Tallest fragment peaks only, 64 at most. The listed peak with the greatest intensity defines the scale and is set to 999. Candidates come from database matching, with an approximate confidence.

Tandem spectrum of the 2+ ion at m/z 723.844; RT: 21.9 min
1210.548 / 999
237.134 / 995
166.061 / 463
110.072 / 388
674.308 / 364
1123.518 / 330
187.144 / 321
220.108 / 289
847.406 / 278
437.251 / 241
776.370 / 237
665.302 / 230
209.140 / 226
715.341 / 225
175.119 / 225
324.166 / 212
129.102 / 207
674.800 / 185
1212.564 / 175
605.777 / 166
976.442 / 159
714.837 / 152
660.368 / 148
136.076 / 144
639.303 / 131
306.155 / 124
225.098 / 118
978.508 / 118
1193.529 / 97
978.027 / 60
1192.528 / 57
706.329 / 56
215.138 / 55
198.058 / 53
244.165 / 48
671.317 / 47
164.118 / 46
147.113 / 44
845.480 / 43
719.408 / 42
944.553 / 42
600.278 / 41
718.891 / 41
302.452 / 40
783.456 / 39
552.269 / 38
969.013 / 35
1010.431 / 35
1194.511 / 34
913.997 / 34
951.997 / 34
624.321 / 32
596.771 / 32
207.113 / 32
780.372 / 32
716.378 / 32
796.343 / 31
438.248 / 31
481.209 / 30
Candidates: {"VHSFEAHSDYVR": 0.99}
Modified residues: none; Bonds covered: 9 of 11; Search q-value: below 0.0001; Stretches of unproven order: S8-D9, Y10-V11
Assigned peaks:
175.119 y1
437.251 y3
639.303 y5
776.370 y6
847.406 y7
976.442 y8
1123.518 y9
1210.548 y10
605.777 y10^2
674.308 y11^2
237.134 b2
324.166 b3
600.278 b5
671.317 b6
1010.431 b9
1192.528 y10-H2O
1193.529 y10-NH3
596.771 y10-H2O^2
665.302 y11-H2O^2
306.155 b3-H2O
209.140 a2
714.837 prec-H2O^2
225.098 internal-HS
110.072 immonium H
136.076 immonium Y
715.341 prec-H2O^2 13C

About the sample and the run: The analysed material came from Nasonia vitripennis. The digest was prepared with trypsin. The experiment used Q Exactive HF as its mass spectrometer.